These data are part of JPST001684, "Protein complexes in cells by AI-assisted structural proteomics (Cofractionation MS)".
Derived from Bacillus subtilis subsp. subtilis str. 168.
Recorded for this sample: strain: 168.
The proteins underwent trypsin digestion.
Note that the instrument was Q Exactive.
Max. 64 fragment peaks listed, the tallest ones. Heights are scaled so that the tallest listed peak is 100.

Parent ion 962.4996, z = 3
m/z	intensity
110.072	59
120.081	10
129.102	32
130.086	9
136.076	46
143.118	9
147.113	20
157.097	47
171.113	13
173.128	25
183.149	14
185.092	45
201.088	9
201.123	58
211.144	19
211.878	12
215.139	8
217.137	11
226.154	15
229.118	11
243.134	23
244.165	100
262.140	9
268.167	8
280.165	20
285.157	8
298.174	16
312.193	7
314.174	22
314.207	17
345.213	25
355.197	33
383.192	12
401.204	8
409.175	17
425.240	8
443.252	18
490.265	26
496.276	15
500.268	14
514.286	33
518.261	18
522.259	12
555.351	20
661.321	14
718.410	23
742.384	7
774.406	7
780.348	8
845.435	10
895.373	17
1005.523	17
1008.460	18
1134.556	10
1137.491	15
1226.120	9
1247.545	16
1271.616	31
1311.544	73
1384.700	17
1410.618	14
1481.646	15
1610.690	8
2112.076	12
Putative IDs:
- SPLGYE[Methyl]LAVTDIEVIHEATDYPITPK [90%]
PTMs: methylation on E6; Molecular formula: C132H205N29O43; Precursor mass error: +0.8 ppm; Share of listed intensity explained: 68%; Backbone bonds with an ion: 17 of 25; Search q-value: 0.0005; Protein match: Asparagine--tRNA ligase (asnS, P39772); Location: 81-106
Peaks accounted for:
- 244.165: y2
- 110.072: H immonium
- 201.123: int. VT
- 157.097: a2
- 136.076: Y immonium
- 185.092: b2
- 355.197: b4
- 129.102: y1-H2O
- 1271.616: y11
- 490.265: a5
- 173.128: int. VT-CO
- 345.213: y3
- 718.410: y6
- 243.134: int. IE
- 280.165: b3-H2O
- 555.351: y5
- 147.113: y1
- 211.144: int. PL
- 518.261: b5
- 1384.700: y12
- 1005.523: y9
- 298.174: b3
- 226.154: y2-H2O
- 661.321: b6
- 183.149: int. PL-CO
- 171.113: int. LG
- 2112.076: y19
- 229.118: int. DI
- 845.435: b8
- 1134.556: y10
- 143.118: int. LG-CO
- 201.088: int. EA
- 130.086: y1-NH3
- 268.167: int. PLG
- 215.139: int. IT
- 774.406: b7
- 312.193: int. PIT
- 742.384: y13 2+